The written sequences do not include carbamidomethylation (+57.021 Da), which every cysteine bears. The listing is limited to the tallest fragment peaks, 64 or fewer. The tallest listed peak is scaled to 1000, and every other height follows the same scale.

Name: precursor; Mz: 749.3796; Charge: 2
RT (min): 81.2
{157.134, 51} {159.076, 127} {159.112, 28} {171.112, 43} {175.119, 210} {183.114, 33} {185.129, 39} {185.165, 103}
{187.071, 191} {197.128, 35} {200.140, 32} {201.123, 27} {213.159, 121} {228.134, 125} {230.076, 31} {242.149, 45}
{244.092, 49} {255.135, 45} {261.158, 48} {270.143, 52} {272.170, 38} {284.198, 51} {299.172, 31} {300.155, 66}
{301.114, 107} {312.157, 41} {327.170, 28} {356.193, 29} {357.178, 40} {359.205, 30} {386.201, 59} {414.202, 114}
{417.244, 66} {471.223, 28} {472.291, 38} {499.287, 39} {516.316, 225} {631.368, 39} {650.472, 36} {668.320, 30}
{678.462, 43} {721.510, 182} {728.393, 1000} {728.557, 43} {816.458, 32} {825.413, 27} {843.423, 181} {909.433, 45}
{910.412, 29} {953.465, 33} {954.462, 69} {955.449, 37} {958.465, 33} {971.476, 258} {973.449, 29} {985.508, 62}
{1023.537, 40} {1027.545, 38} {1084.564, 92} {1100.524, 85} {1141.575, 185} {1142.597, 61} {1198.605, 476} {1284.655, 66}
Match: DAIGGIQDPDVLER
Posterior probability: 0.99
Not ruled out: none close
Mods: none
Chemical formula: C63H104N18O24
Precursor error: -1.6 ppm
Intensity explained: 72%
Cleavages seen: 10 of 13
Protein: Pyridine nucleotide-disulfide oxidoreductase, class I (Rmet_2398, Q1LKQ1)
Residues: 200-213
Neutral mass: 1496.745 Da
Identified fragments: 157.134 [internal AI-CO] | 159.076 [a2] | 171.112 [internal IG] | 175.119 [y1] | 185.129 [internal AI] | 185.165 [internal VL-CO] | 187.071 [b2] | 213.159 [internal VL] | 228.134 [internal IGG] | 242.149 [internal IQ] | 244.092 [internal QD] | 299.172 [internal GIQ] | 300.155 [b3] | 312.157 [internal PDV] | 356.193 [internal GGIQ] | 357.178 [b4] | 386.201 [a5] | 414.202 [b5] | 417.244 [y3] | 499.287 [y4-NH3] | 516.316 [y4] | 728.393 [y6] | 825.413 [y7-H2O] | 843.423 [y7] | 953.465 [y8-H2O] | 954.462 [y8-NH3] | 971.476 [y8] | 1084.564 [y9] | 1141.575 [y10] | 1198.605 [y11]

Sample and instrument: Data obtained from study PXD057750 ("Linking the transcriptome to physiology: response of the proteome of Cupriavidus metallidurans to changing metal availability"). Sampled organism(s): Cupriavidus metallidurans CH34. Sample conditions: medium: Tris-buffered mineral salt medium with sodium gluconate. Protein digestion was performed with trypsin. Instrument: Orbitrap Exploris 480; fragmentation: HCD.